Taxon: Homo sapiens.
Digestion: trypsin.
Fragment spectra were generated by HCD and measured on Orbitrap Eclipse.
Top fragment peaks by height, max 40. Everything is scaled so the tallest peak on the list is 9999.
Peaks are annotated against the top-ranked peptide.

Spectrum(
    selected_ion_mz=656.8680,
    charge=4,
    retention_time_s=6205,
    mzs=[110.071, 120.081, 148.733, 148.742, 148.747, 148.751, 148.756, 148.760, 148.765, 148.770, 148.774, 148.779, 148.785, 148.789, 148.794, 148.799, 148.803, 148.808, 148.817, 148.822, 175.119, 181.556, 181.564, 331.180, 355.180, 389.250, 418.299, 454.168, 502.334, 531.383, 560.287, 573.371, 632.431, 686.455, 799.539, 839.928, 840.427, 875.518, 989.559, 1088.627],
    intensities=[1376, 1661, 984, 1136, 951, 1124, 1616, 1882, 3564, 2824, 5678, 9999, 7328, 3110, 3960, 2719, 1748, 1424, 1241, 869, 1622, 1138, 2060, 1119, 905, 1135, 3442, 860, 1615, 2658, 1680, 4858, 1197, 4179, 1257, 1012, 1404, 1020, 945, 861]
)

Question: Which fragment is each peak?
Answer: y1 (175.119), y3 (389.250), y4 (502.334), y5 (573.371), y6 (686.455), y7 (799.539), b1 (418.299), b2 (531.383), b3 (632.431), b5 (875.518), b6 (989.559), b7 (1088.627), b12^2+ (839.928), b12^3+ (560.287), int SHND (454.168), immonium H (110.071), immonium F (120.081), b12^2+ iso1 (840.427)

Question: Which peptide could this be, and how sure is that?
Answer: [TMTpro]-LLTQDNVHSHNDFLLAILTR [almost certain, 99%]

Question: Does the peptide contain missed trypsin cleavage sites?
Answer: There are none.